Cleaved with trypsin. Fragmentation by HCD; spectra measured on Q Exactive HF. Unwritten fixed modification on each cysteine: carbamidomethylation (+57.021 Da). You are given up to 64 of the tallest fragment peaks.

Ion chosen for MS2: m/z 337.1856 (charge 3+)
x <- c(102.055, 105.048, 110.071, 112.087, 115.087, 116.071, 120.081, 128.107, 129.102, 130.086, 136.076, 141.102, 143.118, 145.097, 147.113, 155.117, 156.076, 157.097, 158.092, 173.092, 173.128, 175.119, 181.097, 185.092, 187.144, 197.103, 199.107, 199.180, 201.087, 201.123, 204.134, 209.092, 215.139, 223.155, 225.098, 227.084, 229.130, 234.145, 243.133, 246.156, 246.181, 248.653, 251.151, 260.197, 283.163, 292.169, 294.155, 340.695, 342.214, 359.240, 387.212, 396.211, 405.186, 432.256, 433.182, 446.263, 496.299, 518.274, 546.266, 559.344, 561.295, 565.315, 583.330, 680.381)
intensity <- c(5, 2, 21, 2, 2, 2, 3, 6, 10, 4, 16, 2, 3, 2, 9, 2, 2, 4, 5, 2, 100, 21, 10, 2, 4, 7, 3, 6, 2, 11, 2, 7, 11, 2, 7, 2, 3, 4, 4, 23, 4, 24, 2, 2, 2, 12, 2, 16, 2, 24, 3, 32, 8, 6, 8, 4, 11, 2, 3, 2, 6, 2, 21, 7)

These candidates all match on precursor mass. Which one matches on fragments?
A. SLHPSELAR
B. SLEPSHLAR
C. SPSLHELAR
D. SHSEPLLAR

Answer: B
Looking at matched b and y ions, we get 4 for A, 10 for B, 4 for C and 4 for D.

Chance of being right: 0.99
What each peak is: 102.06 [Imm-E], 110.07 [Imm-H], 112.09 [Imm-R-17], 157.10 [internal PS-28], 158.09 [y1-17], 173.13 [a2], 175.12 [y1], 185.09 [internal PS], 197.10 [internal SH-28], 201.12 [b2], 215.14 [internal LE-28], 223.16 [internal HL-28], 225.10 [internal SH], 229.13 [y2-17], 243.13 [internal LE], 246.16 [y2], 248.65 [y4^2+], 251.15 [internal HL], 283.16 [y5-18^2+], 292.17 [y5^2+], 340.70 [y6^2+], 342.21 [y3-17], 359.24 [y3], 396.21 [y7-18^2+], 496.30 [y4], 565.32 [y5-18], 583.33 [y5], 680.38 [y6]